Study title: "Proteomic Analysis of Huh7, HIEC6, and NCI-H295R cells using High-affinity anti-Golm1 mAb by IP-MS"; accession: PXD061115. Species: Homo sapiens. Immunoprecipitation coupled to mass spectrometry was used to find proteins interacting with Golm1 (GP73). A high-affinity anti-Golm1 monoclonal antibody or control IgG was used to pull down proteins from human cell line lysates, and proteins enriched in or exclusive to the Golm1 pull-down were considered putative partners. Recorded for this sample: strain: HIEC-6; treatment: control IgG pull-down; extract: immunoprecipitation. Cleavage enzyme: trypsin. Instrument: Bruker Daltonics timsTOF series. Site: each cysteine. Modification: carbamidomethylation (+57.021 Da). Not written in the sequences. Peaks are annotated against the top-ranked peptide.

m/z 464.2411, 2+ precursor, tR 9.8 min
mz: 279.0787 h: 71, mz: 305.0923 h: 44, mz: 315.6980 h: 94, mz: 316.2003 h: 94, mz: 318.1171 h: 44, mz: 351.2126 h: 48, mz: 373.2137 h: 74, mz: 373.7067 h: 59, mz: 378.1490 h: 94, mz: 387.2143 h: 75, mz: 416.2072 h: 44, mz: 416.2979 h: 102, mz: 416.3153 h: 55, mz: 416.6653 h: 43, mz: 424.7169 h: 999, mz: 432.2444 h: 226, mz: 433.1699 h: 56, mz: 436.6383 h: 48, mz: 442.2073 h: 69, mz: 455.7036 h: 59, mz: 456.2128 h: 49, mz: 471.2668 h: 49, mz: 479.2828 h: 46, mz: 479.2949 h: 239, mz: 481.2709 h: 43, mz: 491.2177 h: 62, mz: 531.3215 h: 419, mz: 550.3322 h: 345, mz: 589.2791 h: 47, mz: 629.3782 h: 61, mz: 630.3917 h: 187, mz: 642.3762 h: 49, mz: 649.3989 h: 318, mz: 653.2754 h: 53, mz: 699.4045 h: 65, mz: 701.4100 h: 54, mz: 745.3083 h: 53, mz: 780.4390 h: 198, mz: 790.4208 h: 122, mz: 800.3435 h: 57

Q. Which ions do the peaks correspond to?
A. y4+ = 479.2949, y5+ +A = 550.3322, y6+ +V = 649.3989, y7+ +M = 780.4390, b2+ +M[Oxidation]M = 279.0787, b3+ +V = 378.1490, b6+ +AGF = 653.2754, b5-CH4SO+ = 442.2073, b6-CH4SO+ = 589.2791, p-CH4SO++ = 432.2444

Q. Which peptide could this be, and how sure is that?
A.
#1 M[Oxidation]MVAGFKK (confidence 95%)

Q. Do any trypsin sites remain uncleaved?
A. Missed cleavage count: 1; located after K7.